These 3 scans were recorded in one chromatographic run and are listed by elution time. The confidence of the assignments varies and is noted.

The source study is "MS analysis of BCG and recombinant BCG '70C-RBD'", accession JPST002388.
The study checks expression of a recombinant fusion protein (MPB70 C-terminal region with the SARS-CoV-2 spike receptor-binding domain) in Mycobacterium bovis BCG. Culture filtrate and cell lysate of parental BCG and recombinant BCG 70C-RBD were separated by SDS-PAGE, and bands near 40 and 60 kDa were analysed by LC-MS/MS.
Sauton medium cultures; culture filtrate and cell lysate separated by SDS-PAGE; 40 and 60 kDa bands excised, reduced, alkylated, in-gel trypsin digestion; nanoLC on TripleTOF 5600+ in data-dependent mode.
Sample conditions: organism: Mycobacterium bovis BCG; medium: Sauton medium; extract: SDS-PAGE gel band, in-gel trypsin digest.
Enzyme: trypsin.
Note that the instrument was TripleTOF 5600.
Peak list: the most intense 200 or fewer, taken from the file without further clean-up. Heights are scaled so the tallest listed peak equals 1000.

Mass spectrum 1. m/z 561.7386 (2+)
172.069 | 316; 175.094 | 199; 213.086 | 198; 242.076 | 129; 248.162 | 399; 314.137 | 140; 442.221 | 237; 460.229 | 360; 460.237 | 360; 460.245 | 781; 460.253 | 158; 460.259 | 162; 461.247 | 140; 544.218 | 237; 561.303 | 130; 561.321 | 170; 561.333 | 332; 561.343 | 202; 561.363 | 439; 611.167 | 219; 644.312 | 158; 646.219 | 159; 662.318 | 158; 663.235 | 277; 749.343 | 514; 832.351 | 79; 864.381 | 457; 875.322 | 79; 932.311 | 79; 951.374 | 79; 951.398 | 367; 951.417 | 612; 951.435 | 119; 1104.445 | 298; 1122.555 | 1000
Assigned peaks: no ion series assigned
Possible peptides: no peptide assigned

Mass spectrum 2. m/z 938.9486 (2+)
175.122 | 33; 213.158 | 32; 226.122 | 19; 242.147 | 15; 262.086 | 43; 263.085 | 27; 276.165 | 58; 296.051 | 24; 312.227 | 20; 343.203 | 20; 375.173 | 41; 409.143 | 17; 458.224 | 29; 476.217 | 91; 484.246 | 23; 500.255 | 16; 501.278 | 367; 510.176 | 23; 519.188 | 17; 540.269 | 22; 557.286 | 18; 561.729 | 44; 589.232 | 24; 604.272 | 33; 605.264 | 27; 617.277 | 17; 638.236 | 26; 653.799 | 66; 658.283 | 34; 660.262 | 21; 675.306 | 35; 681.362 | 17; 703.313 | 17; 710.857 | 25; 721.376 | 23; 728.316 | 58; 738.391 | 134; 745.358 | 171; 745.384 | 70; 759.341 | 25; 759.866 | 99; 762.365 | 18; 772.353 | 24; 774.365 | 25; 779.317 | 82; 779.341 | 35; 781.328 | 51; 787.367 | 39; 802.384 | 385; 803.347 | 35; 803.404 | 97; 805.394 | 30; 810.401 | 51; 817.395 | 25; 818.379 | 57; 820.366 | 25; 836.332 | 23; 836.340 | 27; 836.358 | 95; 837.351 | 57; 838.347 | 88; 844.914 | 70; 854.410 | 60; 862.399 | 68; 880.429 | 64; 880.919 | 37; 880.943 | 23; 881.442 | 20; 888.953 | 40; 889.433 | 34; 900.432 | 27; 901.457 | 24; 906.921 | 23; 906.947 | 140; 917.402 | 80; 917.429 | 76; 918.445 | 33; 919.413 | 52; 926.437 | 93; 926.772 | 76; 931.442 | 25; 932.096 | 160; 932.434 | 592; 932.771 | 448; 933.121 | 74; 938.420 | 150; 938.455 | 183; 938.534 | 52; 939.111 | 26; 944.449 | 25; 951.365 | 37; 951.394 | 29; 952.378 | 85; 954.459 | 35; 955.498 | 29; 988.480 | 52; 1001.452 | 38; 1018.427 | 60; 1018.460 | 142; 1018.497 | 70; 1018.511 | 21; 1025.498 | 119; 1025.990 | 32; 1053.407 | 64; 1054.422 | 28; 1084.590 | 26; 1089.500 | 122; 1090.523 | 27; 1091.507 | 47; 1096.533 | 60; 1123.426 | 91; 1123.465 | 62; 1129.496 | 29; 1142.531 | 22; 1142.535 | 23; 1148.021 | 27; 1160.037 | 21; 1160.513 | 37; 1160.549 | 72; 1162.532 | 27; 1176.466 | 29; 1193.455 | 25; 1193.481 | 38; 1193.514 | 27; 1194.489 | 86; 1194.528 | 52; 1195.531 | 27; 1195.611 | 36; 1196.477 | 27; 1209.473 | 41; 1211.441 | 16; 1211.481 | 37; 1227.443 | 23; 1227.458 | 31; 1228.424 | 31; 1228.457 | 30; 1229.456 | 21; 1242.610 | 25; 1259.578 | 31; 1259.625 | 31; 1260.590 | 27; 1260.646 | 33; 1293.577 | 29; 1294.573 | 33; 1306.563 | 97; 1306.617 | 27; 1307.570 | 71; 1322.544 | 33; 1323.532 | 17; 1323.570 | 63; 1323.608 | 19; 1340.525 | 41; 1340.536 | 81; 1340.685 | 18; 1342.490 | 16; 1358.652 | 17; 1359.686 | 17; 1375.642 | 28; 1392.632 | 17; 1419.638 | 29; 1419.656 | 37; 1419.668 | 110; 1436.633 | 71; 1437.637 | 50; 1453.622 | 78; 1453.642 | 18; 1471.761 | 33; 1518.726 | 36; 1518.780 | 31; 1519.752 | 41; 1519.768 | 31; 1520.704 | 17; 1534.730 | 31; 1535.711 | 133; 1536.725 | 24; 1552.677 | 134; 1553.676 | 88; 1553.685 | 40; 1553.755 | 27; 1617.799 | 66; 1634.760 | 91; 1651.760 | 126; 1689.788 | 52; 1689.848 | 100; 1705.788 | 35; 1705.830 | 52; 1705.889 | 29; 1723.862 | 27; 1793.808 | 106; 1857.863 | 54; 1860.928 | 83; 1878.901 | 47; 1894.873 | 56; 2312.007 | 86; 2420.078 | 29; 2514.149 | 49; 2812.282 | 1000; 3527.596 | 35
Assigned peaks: no ion series assigned
Possible peptides: unassigned

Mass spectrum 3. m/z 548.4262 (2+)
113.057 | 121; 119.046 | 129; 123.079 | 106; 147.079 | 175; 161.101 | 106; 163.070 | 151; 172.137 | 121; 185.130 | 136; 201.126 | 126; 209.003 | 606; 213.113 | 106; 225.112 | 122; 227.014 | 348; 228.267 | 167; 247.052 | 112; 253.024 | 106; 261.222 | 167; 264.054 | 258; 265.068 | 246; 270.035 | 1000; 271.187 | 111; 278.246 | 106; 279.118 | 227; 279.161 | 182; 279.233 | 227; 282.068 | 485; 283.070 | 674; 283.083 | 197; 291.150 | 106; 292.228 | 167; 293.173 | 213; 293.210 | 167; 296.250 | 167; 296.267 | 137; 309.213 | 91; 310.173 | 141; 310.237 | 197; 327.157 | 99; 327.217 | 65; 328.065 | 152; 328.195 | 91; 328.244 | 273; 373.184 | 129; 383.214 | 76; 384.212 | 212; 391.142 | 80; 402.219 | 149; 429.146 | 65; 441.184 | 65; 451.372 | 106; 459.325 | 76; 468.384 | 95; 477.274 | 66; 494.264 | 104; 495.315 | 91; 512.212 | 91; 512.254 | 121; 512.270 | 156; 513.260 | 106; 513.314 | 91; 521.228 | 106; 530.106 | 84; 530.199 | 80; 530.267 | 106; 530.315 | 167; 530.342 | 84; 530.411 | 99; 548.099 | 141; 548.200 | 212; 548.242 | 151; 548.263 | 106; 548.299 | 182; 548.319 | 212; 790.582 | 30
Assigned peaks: no ion series assigned
Possible peptides: no confident match